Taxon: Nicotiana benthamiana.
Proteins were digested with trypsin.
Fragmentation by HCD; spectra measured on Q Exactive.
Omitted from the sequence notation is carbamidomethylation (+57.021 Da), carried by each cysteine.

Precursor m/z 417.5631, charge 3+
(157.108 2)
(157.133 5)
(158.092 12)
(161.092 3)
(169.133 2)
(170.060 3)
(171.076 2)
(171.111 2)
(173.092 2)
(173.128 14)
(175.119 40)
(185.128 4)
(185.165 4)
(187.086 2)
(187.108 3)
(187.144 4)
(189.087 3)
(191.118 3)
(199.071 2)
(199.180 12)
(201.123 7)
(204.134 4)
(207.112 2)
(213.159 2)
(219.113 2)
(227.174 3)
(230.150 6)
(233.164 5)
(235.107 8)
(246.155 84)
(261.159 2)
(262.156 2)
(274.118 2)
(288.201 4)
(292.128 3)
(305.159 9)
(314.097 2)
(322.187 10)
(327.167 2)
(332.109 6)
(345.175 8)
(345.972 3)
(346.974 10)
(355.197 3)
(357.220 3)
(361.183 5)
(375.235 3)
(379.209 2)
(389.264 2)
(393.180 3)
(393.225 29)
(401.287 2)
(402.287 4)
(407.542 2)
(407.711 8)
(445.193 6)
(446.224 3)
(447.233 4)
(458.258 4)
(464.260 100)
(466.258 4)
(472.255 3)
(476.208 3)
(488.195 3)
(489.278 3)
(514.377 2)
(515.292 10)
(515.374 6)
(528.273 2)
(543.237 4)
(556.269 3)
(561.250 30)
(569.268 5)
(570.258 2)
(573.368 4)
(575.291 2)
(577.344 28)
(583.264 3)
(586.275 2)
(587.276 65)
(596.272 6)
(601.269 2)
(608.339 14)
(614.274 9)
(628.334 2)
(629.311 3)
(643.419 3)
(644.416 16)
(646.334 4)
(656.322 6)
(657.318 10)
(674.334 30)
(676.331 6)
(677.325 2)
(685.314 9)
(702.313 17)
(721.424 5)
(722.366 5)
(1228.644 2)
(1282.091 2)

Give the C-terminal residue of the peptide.
That is arginine (R).

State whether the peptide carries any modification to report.
No, there is none to report.

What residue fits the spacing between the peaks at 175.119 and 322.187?
Peak-to-peak difference 147.068; matches phenylalanine (F), residue mass 147.068.

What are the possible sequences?
TKDTDILAAFR (confidence 0.99)

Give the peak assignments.
464.260 → y4
175.119 → y1
561.250 → b5
674.334 → b6
393.225 → y3
577.344 → y5
158.092 → y1-NH3
322.187 → y2
305.159 → y2-NH3
345.175 → b3
656.322 → b6-H2O
230.150 → b2
445.193 → int. DTDI
332.109 → int. DTD
543.237 → b5-H2O
447.233 → y4-NH3
446.224 → b4
173.092 → b3²⁺
157.108 → y1-H2O
314.097 → int. DTD-H2O
327.167 → b3-H2O

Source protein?
Ribulose bisphosphate carboxylase large chain (rbcL, Q3C1J4, Nicotiana sylvestris), residues 31 to 41; number of other genes with the same peptide: 2.